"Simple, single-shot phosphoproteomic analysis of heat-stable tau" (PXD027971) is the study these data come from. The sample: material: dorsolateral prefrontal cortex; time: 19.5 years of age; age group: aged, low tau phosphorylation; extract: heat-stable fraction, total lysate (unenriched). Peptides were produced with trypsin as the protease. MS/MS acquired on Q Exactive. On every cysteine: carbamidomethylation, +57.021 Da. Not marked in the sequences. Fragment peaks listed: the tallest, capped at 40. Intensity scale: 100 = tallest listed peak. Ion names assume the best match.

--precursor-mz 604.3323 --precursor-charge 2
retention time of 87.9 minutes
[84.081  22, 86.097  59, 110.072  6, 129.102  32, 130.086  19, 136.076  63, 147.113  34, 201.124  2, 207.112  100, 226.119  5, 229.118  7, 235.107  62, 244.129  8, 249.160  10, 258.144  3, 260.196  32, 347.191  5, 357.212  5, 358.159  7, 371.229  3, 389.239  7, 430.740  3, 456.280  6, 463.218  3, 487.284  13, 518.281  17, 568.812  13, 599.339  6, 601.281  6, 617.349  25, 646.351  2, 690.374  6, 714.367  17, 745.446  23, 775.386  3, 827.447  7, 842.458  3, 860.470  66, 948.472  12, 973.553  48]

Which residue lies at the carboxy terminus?
K, that is, lysine.

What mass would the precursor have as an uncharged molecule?
The m/z less the proton mass (1.00728), all multiplied by 2, is 1206.650 Da.

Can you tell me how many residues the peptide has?
10 residues in total.

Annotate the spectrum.
147.113,y1
260.196,y2
389.239,y3
518.281,y4
617.349,y5
745.446,y6
860.470,y7
430.740,y7++
973.553,y8
487.284,y8++
568.812,y9++
235.107,b2
463.218,b4
690.374,b6
948.472,b8
129.102,y1-H2O
130.086,y1-NH3
371.229,y3-H2O
599.339,y5-H2O
842.458,y7-H2O
207.112,a2
201.124,int ID-CO
229.118,int ID
244.129,int DK
357.212,int IDK
358.159,int VEE
456.280,int IDKV
84.081,immonium K-NH3
86.097,immonium L/I
136.076,immonium Y

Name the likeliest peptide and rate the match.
{"AYIDKVEELK": "near certain"}

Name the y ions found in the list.
y1, y2, y3, y4, y5, y6, y7, y8 and y9.

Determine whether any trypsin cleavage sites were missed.
The enzyme failed to cut after K5, giving a count of 1.

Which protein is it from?
Acyl-CoA-binding protein (DBI, A0A1D5QGH2, Macaca mulatta), residues 133 to 142.